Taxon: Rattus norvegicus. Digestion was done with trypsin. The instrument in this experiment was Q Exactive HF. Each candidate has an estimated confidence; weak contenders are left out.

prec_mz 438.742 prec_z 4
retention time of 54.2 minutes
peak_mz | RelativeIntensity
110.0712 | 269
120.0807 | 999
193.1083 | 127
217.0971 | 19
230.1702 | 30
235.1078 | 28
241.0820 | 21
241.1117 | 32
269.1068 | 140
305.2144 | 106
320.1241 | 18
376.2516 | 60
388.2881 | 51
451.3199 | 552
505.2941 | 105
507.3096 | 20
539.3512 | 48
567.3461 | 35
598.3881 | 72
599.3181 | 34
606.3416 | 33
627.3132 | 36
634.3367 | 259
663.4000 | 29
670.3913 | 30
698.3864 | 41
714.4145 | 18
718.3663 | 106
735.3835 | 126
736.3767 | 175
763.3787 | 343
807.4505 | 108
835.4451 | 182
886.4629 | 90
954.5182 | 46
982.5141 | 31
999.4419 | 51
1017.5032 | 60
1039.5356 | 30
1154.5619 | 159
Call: [TMTpro]-HMYVFGDFK[TMTpro] (prob. 0.99)
Modifications: a TMTpro tag on the N-terminus and a TMTpro tag on K9; Chemical formula: C71[13C]14H124N14[15N]4O19S; Bonds covered: 6 of 8; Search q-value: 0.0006; Order not fixed by the main ion series: H1-Y3
Ion assignments: imm(F) 120.0807, y(1)+ 451.3199, imm(H) 110.0712, b(4)+ 835.4451, b(3)+ 736.3767, b(7)+ 1154.5619, a(4)+ 807.4505, b(3)-H2O+ 718.3663, cleaved tag 305.2144, y(2)+ 598.3881, a(5)+ 954.5182, b(5)+ 982.5141, b(6)+ 1039.5356, internal FGD 320.1241